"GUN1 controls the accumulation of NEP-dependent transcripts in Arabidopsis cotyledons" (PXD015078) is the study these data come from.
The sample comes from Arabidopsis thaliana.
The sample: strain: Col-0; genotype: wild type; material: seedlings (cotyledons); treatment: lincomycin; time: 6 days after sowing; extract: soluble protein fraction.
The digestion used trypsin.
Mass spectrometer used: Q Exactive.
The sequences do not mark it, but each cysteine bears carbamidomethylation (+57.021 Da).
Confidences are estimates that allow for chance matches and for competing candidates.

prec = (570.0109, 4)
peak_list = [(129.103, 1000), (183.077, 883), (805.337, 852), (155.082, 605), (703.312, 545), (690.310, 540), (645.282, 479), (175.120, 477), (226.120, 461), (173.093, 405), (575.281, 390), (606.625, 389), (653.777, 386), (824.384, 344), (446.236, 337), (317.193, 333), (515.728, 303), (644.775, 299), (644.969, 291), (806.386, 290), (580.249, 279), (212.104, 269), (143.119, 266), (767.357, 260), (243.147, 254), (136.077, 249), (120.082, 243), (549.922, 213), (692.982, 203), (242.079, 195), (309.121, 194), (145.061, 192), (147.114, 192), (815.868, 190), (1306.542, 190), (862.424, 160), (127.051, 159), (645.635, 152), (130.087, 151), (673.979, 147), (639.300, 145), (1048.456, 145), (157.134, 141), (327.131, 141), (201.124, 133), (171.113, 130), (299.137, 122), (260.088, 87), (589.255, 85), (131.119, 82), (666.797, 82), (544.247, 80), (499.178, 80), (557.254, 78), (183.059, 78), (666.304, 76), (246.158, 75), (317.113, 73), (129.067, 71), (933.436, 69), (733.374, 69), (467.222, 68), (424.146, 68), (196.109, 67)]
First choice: EAGSDGINKVEES[Formyl]KDDEEAAR, good, 90%
Molecular formula: C90H145N27O42
Calculated mass: 2276.0040 Da
Error: +4.6 ppm
Explained intensity: 65%
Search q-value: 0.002
Neutral mass: 2276.014 Da
Residues whose order the peaks leave open: E1-A2, G6-I7
Marked peaks:
- b2-H2O, 183.08
- y7, 805.34
- y12++, 703.31
- y6, 690.31
- y1, 175.12
- a2, 173.09
- y5, 575.28
- y16+++, 606.63
- y11++, 653.78
- y14++, 824.38
- y4, 446.24
- y3, 317.19
- y9-H2O++, 515.73
- y11-H2O++, 644.78
- y17+++, 644.97
- y10-H2O++, 580.25
- int GI-CO, 143.12
- y13++, 767.36
- int NK, 243.15
- y14+++, 549.92
- y19+++, 692.98
- int GSD-H2O, 242.08
- int GS, 145.06
- y14-NH3++, 815.87
- y11, 1306.54
- int GS-H2O, 127.05
- y18+++, 673.98
- y9, 1048.46
- b4-H2O, 327.13
- int GI, 171.11
- int GSD, 260.09
- y10++, 589.26
- b6-H2O, 499.18
- y2, 246.16
- int GSDG, 317.11
- int AG, 129.07
- y8, 933.44
- y8++, 467.22